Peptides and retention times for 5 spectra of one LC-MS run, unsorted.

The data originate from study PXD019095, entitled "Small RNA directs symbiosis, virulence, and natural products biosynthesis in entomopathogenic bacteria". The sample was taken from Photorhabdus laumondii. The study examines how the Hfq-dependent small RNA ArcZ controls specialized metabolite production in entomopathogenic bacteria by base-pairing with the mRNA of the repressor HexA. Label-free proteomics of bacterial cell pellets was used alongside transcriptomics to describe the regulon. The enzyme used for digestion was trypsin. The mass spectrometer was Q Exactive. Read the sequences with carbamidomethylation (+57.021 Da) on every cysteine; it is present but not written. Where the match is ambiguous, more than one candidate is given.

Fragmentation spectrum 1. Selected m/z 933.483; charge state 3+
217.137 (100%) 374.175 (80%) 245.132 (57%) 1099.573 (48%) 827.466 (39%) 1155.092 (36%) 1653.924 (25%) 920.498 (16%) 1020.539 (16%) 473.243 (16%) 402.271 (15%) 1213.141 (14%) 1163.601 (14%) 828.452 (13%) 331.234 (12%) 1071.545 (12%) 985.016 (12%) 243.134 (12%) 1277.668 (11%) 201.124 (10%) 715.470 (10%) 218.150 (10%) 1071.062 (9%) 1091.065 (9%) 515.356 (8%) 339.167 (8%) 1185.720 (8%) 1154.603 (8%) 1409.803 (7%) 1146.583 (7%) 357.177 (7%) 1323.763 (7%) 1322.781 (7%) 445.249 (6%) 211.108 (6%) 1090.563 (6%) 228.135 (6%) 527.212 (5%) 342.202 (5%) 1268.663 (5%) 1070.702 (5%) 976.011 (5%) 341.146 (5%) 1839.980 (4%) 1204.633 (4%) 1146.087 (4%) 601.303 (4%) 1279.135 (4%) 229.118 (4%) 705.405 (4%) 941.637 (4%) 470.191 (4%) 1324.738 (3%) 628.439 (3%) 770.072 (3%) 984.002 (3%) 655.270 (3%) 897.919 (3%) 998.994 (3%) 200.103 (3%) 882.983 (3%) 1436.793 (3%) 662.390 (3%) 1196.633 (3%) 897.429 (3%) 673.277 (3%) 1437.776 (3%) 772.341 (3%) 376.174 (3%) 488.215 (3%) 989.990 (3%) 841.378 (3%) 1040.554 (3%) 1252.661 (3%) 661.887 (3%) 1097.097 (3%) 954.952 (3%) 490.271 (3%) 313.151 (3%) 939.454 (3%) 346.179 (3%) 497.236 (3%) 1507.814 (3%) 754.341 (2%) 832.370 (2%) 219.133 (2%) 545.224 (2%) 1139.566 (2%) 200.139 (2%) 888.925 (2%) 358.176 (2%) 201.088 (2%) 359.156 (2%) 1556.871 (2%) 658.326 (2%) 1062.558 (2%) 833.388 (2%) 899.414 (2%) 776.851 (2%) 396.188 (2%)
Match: MIEVQGTAEGEPFSHDELLSLLALAK (99%)
Assignments: y2+ (218.150), y3+ (331.234), y4+ (402.271), y5+ (515.356), y6+ (628.439), y7+ (715.470), y9+ (941.637), y11+ (1185.720), y12+ (1322.781), y12++ (661.887), y13+ (1409.803), y13++ (705.405), y14+ (1556.871), y15+ (1653.924), y15++ (827.466), y17+ (1839.980), y17++ (920.498), y18++ (985.016), y19++ (1020.539), y20++ (1071.062), y21++ (1099.573), y22++ (1163.601), y23++ (1213.141), y24++ (1277.668), b2+ (245.132), b3+ (374.175), b4+ (473.243), b5+ (601.303), b6+ (658.326), y2-H2O+ (200.139), y2-NH3+ (201.124), y16-H2O++ (882.983), y18-H2O++ (976.011), y20-NH3++ (1062.558), y21-H2O++ (1090.563), y21-NH3++ (1091.065), y22-H2O++ (1154.603), y22-NH3++ (1155.092), y23-NH3++ (1204.633), y24-H2O++ (1268.663), a2+ (217.137), a3+ (346.179), a4+ (445.249), int(AE) (201.088), int(EV-H2O) (211.108), int(VQ) (228.135), int(EV) (229.118), int(IE) (243.134), int(EVQ-H2O) (339.167), int(IEV) (342.202), int(EVQ) (357.177), int(QGTA) (358.176), int(GTAE) (359.156), y12++ iso1 (662.390), y12+ iso1 (1323.763)
tR = 75.0 min

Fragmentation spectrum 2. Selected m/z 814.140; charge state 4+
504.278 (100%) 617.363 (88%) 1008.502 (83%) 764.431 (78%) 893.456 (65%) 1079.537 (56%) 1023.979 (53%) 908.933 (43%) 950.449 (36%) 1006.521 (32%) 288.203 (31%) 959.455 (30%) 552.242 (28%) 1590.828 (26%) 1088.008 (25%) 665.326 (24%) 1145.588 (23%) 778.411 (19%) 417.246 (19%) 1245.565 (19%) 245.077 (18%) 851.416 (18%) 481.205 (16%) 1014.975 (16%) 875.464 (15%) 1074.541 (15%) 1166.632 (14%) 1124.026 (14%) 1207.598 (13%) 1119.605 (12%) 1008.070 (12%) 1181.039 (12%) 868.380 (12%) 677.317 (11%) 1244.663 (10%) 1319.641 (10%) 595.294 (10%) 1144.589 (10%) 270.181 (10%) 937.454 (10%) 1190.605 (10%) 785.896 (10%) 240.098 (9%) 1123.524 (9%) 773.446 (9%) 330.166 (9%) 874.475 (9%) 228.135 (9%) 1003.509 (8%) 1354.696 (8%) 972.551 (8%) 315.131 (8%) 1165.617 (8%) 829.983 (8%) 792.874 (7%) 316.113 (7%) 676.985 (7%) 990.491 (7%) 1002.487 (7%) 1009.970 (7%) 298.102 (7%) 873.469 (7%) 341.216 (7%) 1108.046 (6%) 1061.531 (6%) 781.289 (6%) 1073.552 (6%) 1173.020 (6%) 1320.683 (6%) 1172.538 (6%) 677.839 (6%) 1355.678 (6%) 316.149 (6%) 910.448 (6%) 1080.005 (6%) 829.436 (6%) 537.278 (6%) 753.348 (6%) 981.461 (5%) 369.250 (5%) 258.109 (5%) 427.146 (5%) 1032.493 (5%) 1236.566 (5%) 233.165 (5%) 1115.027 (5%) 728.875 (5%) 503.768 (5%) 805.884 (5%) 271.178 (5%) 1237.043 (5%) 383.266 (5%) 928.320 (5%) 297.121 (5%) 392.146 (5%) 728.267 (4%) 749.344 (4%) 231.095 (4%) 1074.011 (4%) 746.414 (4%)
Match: DVEHALLDIIAEHGGMDTEQADEFLSELR (99%)
Assignments: y2+ (288.203), y3+ (417.246), y4+ (504.278), y5+ (617.363), y6+ (764.431), y8+ (1008.502), y9+ (1079.537), y10+ (1207.598), b4+ (481.205), b5+ (552.242), b6+ (665.326), b7+ (778.411), b9+ (1006.521), b9++ (503.768), b10+ (1119.605), b13++ (728.875), b15++ (785.896), b16++ (851.416), b17++ (908.933), b18++ (959.455), b19++ (1023.979), b20++ (1088.008), b21++ (1123.524), b22++ (1181.039), b23++ (1245.565), y2-NH3+ (271.178), y6-H2O+ (746.414), y7-H2O+ (875.464), y8-H2O+ (990.491), y9-H2O+ (1061.531), y10-H2O++ (595.294), b18-H2O++ (950.449), b19-H2O++ (1014.975), b23-NH3++ (1237.043), a3+ (316.149), int(TE) (231.095), int(EQ-H2O) (240.098), int(DE) (245.077), int(EQ) (258.109), int(ADE-H2O) (298.102), int(QAD) (315.131), int(ADE) (316.113), int(LSE) (330.166), int(DEF) (392.146), b21++ iso1 (1124.026)
tR = 80.2 min

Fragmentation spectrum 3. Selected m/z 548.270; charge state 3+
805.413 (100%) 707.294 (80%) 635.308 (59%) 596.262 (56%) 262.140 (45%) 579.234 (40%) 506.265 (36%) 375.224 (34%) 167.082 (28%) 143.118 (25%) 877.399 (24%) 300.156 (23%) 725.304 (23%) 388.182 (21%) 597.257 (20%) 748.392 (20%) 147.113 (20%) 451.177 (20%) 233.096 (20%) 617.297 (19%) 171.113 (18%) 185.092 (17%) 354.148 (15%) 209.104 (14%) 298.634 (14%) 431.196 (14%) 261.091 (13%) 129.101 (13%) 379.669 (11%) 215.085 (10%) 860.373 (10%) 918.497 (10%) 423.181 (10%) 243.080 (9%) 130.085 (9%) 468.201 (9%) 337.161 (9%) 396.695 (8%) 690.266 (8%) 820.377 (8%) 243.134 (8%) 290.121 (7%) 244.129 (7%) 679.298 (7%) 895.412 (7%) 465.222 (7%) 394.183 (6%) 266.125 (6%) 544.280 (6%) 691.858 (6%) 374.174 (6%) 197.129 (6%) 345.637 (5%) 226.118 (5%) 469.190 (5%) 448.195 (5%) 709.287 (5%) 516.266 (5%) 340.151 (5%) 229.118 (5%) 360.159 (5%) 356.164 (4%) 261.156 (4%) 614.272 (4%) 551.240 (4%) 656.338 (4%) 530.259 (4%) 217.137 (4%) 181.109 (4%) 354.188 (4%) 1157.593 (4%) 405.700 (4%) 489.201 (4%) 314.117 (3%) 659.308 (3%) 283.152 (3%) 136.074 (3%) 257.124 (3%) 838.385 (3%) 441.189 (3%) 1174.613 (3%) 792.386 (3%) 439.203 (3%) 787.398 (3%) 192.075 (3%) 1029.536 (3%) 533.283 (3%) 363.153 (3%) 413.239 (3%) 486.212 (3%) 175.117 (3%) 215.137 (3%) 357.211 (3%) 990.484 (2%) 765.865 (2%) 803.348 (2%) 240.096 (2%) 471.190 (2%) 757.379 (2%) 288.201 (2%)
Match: EMAHQQIGIEMLDK (99%)
Assignments: y1+ (147.113), y2+ (262.140), y3+ (375.224), y4+ (506.265), y5+ (635.308), y6+ (748.392), y7+ (805.413), y8+ (918.497), y10+ (1174.613), y11++ (656.338), y12++ (691.858), y13++ (757.379), b2+ (261.091), b4+ (469.190), b6+ (725.304), b6++ (363.153), b7+ (838.385), b8+ (895.412), y1-H2O+ (129.101), y1-NH3+ (130.085), y2-H2O+ (244.129), y3-H2O+ (357.211), y5-H2O+ (617.297), y7-H2O+ (787.398), y9-NH3+ (1029.536), y10-NH3+ (1157.593), b2-H2O+ (243.080), b3-H2O+ (314.117), b4-H2O+ (451.177), b5-H2O+ (579.234), b5-H2O++ (290.121), b6-H2O+ (707.294), b6-H2O++ (354.148), b7-H2O+ (820.377), b8-H2O+ (877.399), b8-H2O++ (439.203), b9-H2O+ (990.484), a2+ (233.096), a4+ (441.189), int(IG-CO) (143.118), int(IG) (171.113), int(AH-CO) (181.109), int(AH) (209.104), int(IE-CO) (215.137), int(LD) (229.118), int(IE) (243.134), int(QQ) (257.124), int(HQ) (266.125), int(GIE) (300.156), int(AHQ) (337.161), int(IEM-H2O) (356.164), int(MLD) (360.159), int(IEM) (374.174), int(HQQ) (394.183), int(IGIE) (413.239), int(GIEM) (431.196), int(AHQQ) (465.222), int(MAHQ) (468.201), int(EMLD) (489.201)
tR = 37.6 min

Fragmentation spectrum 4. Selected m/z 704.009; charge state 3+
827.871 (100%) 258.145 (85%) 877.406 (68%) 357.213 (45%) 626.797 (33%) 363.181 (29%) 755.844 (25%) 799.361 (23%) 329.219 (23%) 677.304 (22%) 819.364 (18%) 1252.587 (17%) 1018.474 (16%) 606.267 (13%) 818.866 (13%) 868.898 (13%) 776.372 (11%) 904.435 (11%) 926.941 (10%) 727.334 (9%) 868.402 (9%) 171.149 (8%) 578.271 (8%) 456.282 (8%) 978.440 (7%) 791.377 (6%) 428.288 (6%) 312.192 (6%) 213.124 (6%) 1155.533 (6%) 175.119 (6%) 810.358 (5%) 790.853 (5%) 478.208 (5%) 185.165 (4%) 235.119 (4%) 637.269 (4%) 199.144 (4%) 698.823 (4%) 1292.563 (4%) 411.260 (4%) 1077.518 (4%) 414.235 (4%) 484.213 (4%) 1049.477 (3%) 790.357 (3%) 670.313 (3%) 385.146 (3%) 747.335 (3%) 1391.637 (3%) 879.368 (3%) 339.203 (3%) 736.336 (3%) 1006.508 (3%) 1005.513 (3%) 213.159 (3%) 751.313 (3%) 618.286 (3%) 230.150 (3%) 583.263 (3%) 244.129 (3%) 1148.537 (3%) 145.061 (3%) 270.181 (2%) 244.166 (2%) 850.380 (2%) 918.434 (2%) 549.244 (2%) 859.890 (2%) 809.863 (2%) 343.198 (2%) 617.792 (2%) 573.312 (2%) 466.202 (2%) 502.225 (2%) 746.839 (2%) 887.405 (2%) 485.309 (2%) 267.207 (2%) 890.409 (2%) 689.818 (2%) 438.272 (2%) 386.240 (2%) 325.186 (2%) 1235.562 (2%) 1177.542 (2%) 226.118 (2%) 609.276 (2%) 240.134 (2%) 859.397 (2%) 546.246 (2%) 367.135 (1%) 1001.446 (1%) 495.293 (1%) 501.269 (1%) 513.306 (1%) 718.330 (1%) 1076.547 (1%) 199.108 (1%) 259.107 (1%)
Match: SGLVVGSGGGSPHNQVAGADGMR (99%)
Assignments: y1+ (175.119), y3+ (363.181), y4+ (478.208), y5+ (549.244), y6+ (606.267), y7+ (677.304), y8+ (776.372), y9+ (904.435), y10+ (1018.474), y11+ (1155.533), y11++ (578.271), y12+ (1252.587), y12++ (626.797), y13++ (670.313), y14++ (698.823), y15++ (727.334), y16++ (755.844), y17++ (799.361), y18++ (827.871), y19++ (877.406), y20++ (926.941), b2+ (145.061), b3+ (258.145), b4+ (357.213), b5+ (456.282), b6+ (513.306), y9-NH3+ (887.405), y10-NH3+ (1001.446), y12-NH3+ (1235.562), y12-H2O++ (617.792), y12-NH3++ (618.286), y14-H2O++ (689.818), y15-H2O++ (718.330), y16-H2O++ (746.839), y16-NH3++ (747.335), y17-H2O++ (790.357), y17-NH3++ (790.853), y18-H2O++ (818.866), y18-NH3++ (819.364), y19-H2O++ (868.402), y19-NH3++ (868.898), y20-NH3++ (918.434), b3-H2O+ (240.134), b4-H2O+ (339.203), b5-H2O+ (438.272), b6-H2O+ (495.293), a3+ (230.150), a4+ (329.219), a5+ (428.288), a6+ (485.309), int(VV-CO) (171.149), int(LV-CO) (185.165), int(VV) (199.144), int(LV) (213.159), int(VGS-H2O) (226.118), int(PH) (235.119), int(VGS) (244.129), int(GSGG) (259.107), int(GLV) (270.181), int(VVGS) (343.198)
tR = 23.7 min

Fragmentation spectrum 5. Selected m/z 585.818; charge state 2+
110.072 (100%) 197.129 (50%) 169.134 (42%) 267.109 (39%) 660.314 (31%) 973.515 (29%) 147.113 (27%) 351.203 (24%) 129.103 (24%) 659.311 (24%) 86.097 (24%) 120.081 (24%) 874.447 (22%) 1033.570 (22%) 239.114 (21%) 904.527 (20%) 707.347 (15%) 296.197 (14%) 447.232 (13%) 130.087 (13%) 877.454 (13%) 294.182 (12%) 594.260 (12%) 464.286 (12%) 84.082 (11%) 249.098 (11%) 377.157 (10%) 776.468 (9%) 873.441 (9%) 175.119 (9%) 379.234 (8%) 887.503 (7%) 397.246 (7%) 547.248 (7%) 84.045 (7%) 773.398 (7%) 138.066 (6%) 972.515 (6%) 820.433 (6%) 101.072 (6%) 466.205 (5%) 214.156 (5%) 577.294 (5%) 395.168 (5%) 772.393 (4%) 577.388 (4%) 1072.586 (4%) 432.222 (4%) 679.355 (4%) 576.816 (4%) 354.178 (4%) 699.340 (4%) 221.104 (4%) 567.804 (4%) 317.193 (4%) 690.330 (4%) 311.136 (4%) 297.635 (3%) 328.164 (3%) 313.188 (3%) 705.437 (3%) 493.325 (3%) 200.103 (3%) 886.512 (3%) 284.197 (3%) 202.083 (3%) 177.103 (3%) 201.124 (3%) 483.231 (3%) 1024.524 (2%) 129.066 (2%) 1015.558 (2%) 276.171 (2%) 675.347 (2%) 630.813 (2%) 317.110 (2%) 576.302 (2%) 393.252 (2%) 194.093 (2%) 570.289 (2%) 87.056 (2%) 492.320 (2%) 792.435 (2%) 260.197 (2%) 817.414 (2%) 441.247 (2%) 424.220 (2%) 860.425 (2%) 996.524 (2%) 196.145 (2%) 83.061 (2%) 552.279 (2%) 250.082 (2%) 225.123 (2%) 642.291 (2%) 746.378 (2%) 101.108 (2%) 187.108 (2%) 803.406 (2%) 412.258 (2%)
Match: HEQAQLLGFK (99%)
Assignments: y1+ (147.113), y2+ (294.182), y3+ (351.203), y4+ (464.286), y6+ (705.437), y7+ (776.468), y8+ (904.527), y9+ (1033.570), b2+ (267.109), b3+ (395.168), b4+ (466.205), b5+ (594.260), b5++ (297.635), b6+ (707.347), b6++ (354.178), b7+ (820.433), b8+ (877.454), b9+ (1024.524), y1-H2O+ (129.103), y1-NH3+ (130.087), y2-H2O+ (276.171), y8-NH3+ (887.503), y9-H2O+ (1015.558), b2-H2O+ (249.098), b3-H2O+ (377.157), b7-NH3+ (803.406), b8-NH3+ (860.425), a2+ (239.114), a6+ (679.355), a7+ (792.435), a9+ (996.524), parent-H2O++ (576.816), int(QA) (200.103), int(LLG) (284.197), int(AQL) (313.188), int(QAQ) (328.164), int(QLLG) (412.258), int(QAQL) (441.247), E-H2O immonium (84.045), K-NH3 immonium (84.082), L/I immonium (86.097), Q immonium (101.072), K immonium (101.108), H immonium (110.072), F immonium (120.081)
tR = 28.6 min